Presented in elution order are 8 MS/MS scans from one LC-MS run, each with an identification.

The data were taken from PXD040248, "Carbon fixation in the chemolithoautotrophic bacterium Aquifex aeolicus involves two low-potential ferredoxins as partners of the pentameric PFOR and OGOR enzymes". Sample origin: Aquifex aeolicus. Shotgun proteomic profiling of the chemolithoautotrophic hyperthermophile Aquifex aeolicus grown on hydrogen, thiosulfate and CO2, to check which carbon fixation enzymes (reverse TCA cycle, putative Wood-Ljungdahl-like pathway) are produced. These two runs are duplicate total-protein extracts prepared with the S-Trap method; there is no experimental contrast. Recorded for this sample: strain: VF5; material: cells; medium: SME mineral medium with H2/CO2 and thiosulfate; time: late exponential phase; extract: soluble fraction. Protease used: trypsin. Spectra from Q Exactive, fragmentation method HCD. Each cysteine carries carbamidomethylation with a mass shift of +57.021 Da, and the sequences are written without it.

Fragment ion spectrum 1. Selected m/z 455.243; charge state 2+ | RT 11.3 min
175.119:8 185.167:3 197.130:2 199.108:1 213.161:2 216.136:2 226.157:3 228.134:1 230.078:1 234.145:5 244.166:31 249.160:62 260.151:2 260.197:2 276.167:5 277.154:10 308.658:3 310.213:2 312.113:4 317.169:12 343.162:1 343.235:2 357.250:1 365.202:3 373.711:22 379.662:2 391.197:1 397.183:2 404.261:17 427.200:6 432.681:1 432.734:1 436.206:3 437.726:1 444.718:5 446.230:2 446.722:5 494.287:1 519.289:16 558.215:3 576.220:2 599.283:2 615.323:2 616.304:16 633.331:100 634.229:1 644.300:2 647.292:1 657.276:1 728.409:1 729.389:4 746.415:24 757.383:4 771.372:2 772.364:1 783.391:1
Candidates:
1) YLNDKTR	0.99
Modifications: none | Chemical formula: C39H64N12O13 | Share of listed intensity explained: 74% | Protein: Succinyl-CoA ligase alpha subunit (sucD1, O67729)
Interpreted peaks:
| m/z | ion |
|---|---|
| 175.119 | y1 |
| 276.167 | y2 |
| 404.261 | y3 |
| 519.289 | y4 |
| 260.151 | y4++ |
| 633.331 | y5 |
| 317.169 | y5++ |
| 746.415 | y6 |
| 373.711 | y6++ |
| 277.154 | b2 |
| 391.197 | b3 |
| 615.323 | y5-H2O |
| 728.409 | y6-H2O |
| 729.389 | y6-NH3 |
| 365.202 | y6-NH3++ |
| 616.304 | b5-H2O |
| 308.658 | b5-H2O++ |
| 249.160 | a2 |
| 228.134 | internal LN |
| 230.078 | internal ND |
| 343.162 | internal LND |

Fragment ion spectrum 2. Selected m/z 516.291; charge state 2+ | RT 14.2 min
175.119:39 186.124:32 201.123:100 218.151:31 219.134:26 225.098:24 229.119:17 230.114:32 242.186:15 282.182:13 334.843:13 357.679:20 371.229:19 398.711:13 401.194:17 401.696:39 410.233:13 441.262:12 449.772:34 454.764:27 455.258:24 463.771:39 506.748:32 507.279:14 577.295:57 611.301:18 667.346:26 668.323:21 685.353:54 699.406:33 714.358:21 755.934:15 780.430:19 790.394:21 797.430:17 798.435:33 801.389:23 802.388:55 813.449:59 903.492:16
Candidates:
1) KLEEQGKLS	0.99
Modifications: none | Chemical formula: C44H78N12O16 | Share of listed intensity explained: 45% | Protein: Nucleoside triphosphate pyrophosphohydrolase (aq_342, O66673)
Interpreted peaks:
| m/z | ion |
|---|---|
| 219.134 | y2 |
| 790.394 | y7 |
| 242.186 | b2 |
| 371.229 | b3 |
| 685.353 | b6 |
| 813.449 | b7 |
| 463.771 | b8++ |
| 201.123 | y2-H2O |
| 611.301 | b5-NH3 |
| 667.346 | b6-H2O |
| 668.323 | b6-NH3 |
| 398.711 | b7-NH3++ |
| 454.764 | b8-H2O++ |
| 455.258 | b8-NH3++ |
| 507.279 | prec-H2O++ |
| 186.124 | internal GK |

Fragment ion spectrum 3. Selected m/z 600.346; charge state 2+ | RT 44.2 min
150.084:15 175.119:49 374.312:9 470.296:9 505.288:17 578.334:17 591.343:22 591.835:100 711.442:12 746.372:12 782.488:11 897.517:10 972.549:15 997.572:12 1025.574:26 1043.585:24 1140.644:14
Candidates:
1) RALITGVANER	0.99
Modifications: none | Chemical formula: C50H90N18O16 | Share of listed intensity explained: 73% | Protein: Enoyl-[acyl-carrier-protein] reductase [NADH] FabI (fabI, O67505)
Interpreted peaks:
| m/z | ion |
|---|---|
| 175.119 | y1 |
| 746.372 | y7 |
| 972.549 | y9 |
| 1043.585 | y10 |
| 782.488 | b8 |
| 1025.574 | b10 |
| 997.572 | a10 |
| 591.343 | prec-H2O++ |
| 591.835 | prec-NH3++ |

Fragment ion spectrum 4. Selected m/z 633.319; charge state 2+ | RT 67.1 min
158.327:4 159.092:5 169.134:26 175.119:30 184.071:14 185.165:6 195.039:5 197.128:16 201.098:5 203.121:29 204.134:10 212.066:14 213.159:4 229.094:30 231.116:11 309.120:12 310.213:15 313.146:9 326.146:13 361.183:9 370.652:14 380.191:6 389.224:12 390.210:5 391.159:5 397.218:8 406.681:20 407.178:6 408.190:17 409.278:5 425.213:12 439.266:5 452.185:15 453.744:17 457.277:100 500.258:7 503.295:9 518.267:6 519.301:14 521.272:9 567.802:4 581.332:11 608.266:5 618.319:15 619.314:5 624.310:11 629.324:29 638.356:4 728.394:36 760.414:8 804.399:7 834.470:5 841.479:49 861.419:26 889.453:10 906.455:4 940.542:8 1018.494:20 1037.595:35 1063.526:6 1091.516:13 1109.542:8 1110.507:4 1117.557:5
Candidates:
1) MVEEFIRGER	0.99
Modifications: none | Chemical formula: C54H88N16O17S | Share of listed intensity explained: 22% | Protein: Inositol-3-phosphate synthase (ENJ61_05275, A0A7C5L9K3)
Interpreted peaks:
| m/z | ion |
|---|---|
| 175.119 | y1 |
| 361.183 | y3 |
| 389.224 | y6++ |
| 453.744 | y7++ |
| 518.267 | y8++ |
| 567.802 | y9++ |
| 231.116 | b2 |
| 1091.516 | b9 |
| 500.258 | y4-NH3 |
| 760.414 | y6-NH3 |
| 889.453 | y7-NH3 |
| 1018.494 | y8-NH3 |
| 1117.557 | y9-NH3 |
| 203.121 | a2 |
| 1063.526 | a9 |
| 624.310 | prec-H2O++ |
Likely co-fragmented peptide: NNPVLVGDPGVGK (2+), giving y2 204.134, b2 229.094, b3 326.146, b4 425.213, y5 457.277, y7 629.324, y8 728.394, y9 841.479, y10 940.542, y11 1037.595

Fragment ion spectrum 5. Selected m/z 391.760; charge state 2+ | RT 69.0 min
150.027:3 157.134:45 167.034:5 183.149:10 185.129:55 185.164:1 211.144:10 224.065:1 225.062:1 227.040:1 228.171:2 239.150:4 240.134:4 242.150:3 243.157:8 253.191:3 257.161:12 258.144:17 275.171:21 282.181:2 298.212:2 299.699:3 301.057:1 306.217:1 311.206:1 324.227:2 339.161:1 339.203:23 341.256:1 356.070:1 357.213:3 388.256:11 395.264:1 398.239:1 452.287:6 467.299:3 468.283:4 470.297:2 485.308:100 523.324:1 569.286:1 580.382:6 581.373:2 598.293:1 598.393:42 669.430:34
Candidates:
1) LALPLQK	0.99
Modifications: none | Chemical formula: C37H67N9O9 | Share of listed intensity explained: 89% | Protein: Carbamoyl phosphate synthase large chain, C-terminal section (carB2, O67233)
Interpreted peaks:
| m/z | ion |
|---|---|
| 275.171 | y2 |
| 388.256 | y3 |
| 485.308 | y4 |
| 243.157 | y4++ |
| 598.393 | y5 |
| 299.699 | y5++ |
| 669.430 | y6 |
| 185.129 | b2 |
| 298.212 | b3 |
| 395.264 | b4 |
| 257.161 | y2-H2O |
| 258.144 | y2-NH3 |
| 467.299 | y4-H2O |
| 468.283 | y4-NH3 |
| 157.134 | a2 |
| 183.149 | internal LP-CO |
| 211.144 | internal LP |
| 242.150 | internal LQ |
| 282.181 | internal ALP |
| 324.227 | internal LPL |
| 339.203 | internal PLQ |
| 452.287 | internal LPLQ |

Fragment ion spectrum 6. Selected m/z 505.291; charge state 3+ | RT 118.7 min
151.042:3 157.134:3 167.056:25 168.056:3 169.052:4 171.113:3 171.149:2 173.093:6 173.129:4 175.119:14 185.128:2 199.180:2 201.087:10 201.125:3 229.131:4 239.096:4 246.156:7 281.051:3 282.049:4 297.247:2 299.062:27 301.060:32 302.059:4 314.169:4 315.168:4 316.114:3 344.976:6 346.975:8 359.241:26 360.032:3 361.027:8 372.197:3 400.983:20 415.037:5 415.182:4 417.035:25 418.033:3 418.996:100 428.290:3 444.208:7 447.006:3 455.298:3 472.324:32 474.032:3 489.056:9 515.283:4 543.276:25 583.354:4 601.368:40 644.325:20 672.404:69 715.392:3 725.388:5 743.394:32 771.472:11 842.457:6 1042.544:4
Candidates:
1) SIKDAEVVAEIIAR	0.99
Modifications: none | Chemical formula: C66H116N18O22 | Share of listed intensity explained: 50% | Protein: Large ribosomal subunit protein uL18 (rplR, O67564)
Interpreted peaks:
| m/z | ion |
|---|---|
| 175.119 | y1 |
| 246.156 | y2 |
| 359.241 | y3 |
| 472.324 | y4 |
| 601.368 | y5 |
| 672.404 | y6 |
| 771.472 | y7 |
| 201.125 | b2 |
| 515.283 | b5 |
| 644.325 | b6 |
| 743.394 | b7 |
| 372.197 | b7++ |
| 842.457 | b8 |
| 1042.544 | b10 |
| 229.131 | y2-NH3 |
| 455.298 | y4-NH3 |
| 583.354 | y5-H2O |
| 725.388 | b7-H2O |
| 173.129 | a2 |
| 157.134 | internal IA-CO |
| 171.113 | internal VA |
| 173.093 | internal AE-CO |
| 185.128 | internal IA |
| 201.087 | internal AE |
| 314.169 | internal AEI |
| 315.168 | internal KDA |
| 316.114 | internal DAE |
| 415.182 | internal DAEV |
| 444.208 | internal KDAE |

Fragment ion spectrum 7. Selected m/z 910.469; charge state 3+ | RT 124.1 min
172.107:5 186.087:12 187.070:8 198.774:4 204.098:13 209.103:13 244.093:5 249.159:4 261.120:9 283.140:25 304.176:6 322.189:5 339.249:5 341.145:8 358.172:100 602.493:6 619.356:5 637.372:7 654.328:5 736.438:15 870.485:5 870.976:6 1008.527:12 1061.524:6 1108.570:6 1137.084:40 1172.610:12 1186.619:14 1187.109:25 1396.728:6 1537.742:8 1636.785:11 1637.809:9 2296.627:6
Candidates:
1) HAITTIVPHERLEIEFEEAGVPGQG	0.90
Modifications: none | Chemical formula: C121H189N33O39 | Share of listed intensity explained: 72% | Protein: RNA-binding protein Hfq (hfq, O66512)
Interpreted peaks:
| m/z | ion |
|---|---|
| 204.098 | y2 |
| 261.120 | y3 |
| 358.172 | y4 |
| 209.103 | b2 |
| 322.189 | b3 |
| 637.372 | b6 |
| 736.438 | b7 |
| 870.485 | b15++ |
| 1008.527 | b17++ |
| 1108.570 | b19++ |
| 1137.084 | b20++ |
| 1186.619 | b21++ |
| 186.087 | y2-H2O |
| 187.070 | y2-NH3 |
| 244.093 | y3-NH3 |
| 341.145 | y4-NH3 |
| 304.176 | b3-H2O |
| 619.356 | b6-H2O |
| 283.140 | internal PGQ |

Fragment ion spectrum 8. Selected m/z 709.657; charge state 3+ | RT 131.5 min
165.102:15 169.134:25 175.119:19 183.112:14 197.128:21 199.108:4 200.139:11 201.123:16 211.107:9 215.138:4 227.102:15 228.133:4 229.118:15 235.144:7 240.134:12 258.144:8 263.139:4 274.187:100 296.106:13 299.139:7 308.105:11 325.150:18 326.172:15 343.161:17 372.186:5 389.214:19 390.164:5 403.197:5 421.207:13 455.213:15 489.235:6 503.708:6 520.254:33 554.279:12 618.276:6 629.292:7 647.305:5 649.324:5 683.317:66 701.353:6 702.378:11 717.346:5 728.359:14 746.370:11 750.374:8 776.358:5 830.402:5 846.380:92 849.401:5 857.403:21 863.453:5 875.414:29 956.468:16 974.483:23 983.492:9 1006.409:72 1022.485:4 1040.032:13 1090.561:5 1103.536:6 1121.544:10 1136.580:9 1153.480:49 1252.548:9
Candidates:
1) EKYPEVEVFCYYMDVR	0.99
Modifications: only the fixed ones | Chemical formula: C97H139N21O29S2 | Share of listed intensity explained: 75% | Protein: Heterodisulfide reductase subunit A (hdrA, O66715)
Interpreted peaks:
| m/z | ion |
|---|---|
| 175.119 | y1 |
| 274.187 | y2 |
| 389.214 | y3 |
| 520.254 | y4 |
| 683.317 | y5 |
| 846.380 | y6 |
| 1006.409 | y7 |
| 503.708 | y7++ |
| 1153.480 | y8 |
| 1252.548 | y9 |
| 258.144 | b2 |
| 421.207 | b3 |
| 211.107 | b3++ |
| 647.305 | b5 |
| 746.370 | b6 |
| 875.414 | b7 |
| 974.483 | b8 |
| 1121.544 | b9 |
| 372.186 | y3-NH3 |
| 240.134 | b2-H2O |
| 403.197 | b3-H2O |
| 629.292 | b5-H2O |
| 728.359 | b6-H2O |
| 857.403 | b7-H2O |
| 956.468 | b8-H2O |
| 1103.536 | b9-H2O |
| 199.108 | internal PE-CO |
| 201.123 | internal EV-CO |
| 227.102 | internal PE |
| 229.118 | internal EV |
| 308.105 | internal FC |
| 326.172 | internal PEV |
| 390.164 | internal YPE |
| 455.213 | internal PEVE |
| 489.235 | internal YPEV |
| 554.279 | internal PEVEV |
| 701.353 | internal PEVEVF |